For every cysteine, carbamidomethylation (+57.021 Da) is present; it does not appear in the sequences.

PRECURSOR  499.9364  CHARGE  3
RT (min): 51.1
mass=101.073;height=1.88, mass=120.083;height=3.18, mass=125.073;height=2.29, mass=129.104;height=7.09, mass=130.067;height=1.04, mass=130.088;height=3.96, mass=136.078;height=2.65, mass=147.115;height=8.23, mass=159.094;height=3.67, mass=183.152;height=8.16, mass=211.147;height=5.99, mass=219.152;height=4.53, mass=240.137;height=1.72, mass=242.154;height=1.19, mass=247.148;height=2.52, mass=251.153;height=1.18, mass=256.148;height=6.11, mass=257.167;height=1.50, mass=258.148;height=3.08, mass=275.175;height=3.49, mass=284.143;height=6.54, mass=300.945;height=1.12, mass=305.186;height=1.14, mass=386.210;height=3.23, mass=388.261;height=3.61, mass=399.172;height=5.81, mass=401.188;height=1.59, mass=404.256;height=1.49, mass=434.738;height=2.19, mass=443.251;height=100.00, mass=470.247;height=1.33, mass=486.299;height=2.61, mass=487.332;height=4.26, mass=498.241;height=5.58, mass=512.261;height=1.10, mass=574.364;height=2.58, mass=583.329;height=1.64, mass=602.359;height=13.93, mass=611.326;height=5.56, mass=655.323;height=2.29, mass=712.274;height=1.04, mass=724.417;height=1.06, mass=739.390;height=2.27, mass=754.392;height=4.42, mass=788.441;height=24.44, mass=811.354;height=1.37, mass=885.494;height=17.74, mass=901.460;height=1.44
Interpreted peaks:
y1 147.115
y3 305.186
y4 404.256
y6 574.364
b6 712.274
b7 811.354
y1-H2O 129.104
y1-NH3 130.088
immonium W 159.094
Proposed sequence: SDWHEGVLGIVASK
Probability: 0.90
Modified residues: none; Elemental formula: C67H104N18O21; Calculated monoisotopic mass: 1496.7623 Da; Explained intensity: 10%; Bond coverage: 6 of 13; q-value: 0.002; From protein: Single-stranded-DNA-specific exonuclease RecJ (recJ, A0AAW8R8G5)
Apparently also in the isolation window: IPWDVLQK, 2+, precursor 499.79. Ions: b2 211.147, y2 275.175, y3 388.261, y4 487.332, b4 512.261, y5 602.359, b5 611.326, b6 724.417, y6 788.441, y7 885.494

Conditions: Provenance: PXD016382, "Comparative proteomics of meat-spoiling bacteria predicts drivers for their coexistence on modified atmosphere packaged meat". Sample details: material: bacterial cells; medium: meat simulation medium; time: exponential growth phase. enzyme=trypsin. The mass spectrometer used was Q Exactive HF-X, with HCD as the fragmentation method.